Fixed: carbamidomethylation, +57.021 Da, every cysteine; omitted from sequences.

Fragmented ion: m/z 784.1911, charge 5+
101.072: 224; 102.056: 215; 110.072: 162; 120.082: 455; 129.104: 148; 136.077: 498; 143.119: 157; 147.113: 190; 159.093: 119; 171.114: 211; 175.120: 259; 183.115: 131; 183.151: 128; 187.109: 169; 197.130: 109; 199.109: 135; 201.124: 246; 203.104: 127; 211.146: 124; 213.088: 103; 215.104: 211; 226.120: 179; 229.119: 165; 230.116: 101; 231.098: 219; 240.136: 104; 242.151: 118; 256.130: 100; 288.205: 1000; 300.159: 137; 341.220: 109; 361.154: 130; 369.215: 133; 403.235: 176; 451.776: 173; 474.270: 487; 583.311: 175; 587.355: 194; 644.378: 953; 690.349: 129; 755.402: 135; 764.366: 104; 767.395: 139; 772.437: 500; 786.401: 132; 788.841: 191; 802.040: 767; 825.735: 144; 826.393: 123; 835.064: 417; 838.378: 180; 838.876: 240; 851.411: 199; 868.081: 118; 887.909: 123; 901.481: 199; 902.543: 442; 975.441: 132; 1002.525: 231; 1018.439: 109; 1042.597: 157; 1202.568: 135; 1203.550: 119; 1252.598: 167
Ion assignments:
175.120 → y1+ +R
288.205 → y2+ +L
403.235 → y3+ +D
474.270 → y4+ +A
587.355 → y5+ +L
644.378 → y6+ +G
772.437 → y7+ +Q
901.481 → y8+ +E
1002.525 → y9+ +T
215.104 → b2+ +VD
583.311 → b6+
835.064 → b23+++
755.402 → y7-NH3+
187.109 → a2+
143.119 → internal GL-CO
171.114 → internal GL
183.115 → internal LS-H2O
197.130 → internal VP
199.109 → internal PT
201.124 → internal LS
203.104 → internal TE-CO
213.088 → internal DP
229.119 → internal DL
230.116 → internal QT
231.098 → internal TE
242.151 → internal GLA
256.130 → internal PTG
300.159 → internal LAD
361.154 → internal LSC
369.215 → internal PTGL
101.072 → Imm-Q
102.056 → Imm-E
110.072 → Imm-H
Assignment: VDPTGLSCIVPMASHVDQTEHDLDVVVTEQGLADLR - 90%
Modified residues: only the fixed ones; Chemical formula: C166H270N46O59S2; Calculated monoisotopic mass: 3915.8983 Da; Precursor error: +5.3 ppm; From protein: Acetyl-CoA hydrolase (ACH1, P83773); Protein positions: 417-452; Taxon: Candida albicans; Precursor neutral mass: 3915.919 Da; Stretches of unproven order: V1-D2, P3-L6, S7-L23, D24-V27

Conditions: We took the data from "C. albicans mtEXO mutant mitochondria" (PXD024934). Organism of origin: Candida albicans. Sample details: material: isolated mitochondria; extract: FASP trypsin digest. Digestion of the proteins employed trypsin. Which instrument and fragmentation? LTQ Orbitrap Elite and HCD.